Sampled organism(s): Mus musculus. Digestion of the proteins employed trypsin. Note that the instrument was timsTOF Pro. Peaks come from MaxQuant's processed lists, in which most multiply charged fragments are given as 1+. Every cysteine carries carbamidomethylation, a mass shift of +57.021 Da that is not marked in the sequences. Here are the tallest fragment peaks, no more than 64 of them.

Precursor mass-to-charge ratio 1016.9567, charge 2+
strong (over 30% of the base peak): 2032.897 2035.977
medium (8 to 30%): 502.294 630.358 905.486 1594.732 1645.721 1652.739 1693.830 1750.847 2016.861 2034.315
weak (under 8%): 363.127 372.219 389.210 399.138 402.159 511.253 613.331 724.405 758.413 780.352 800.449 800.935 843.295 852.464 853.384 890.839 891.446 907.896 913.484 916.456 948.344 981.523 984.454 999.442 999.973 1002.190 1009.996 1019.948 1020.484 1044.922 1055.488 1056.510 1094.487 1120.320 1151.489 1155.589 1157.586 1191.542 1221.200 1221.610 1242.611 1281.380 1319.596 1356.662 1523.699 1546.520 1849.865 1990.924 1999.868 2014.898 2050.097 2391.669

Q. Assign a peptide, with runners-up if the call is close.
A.
1) NSSVCENSSYFQQLQNK | 0.99

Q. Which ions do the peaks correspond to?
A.
2032.897,parent+
905.486,y7+
1645.721,y13+
502.294,y4+
630.358,y5+
758.413,y6+
1242.611,y10+
613.331,y5-NH3+
1155.589,y9+
1356.662,y11+
907.896,y15-NH3++
389.210,y3+
948.344,b9-NH3+

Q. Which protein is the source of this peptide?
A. 7-methylguanosine phosphate-specific 5'-nucleotidase (Nt5c3b, Q3UFY7), residues 206 to 222.

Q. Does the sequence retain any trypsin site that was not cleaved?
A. Zero missed sites.

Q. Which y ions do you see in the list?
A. y3, y4, y5, y6, y7, y9, y10, y11 and y13.

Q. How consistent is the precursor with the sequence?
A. Calculated m/z: 1016.9551; error: +1.6 ppm.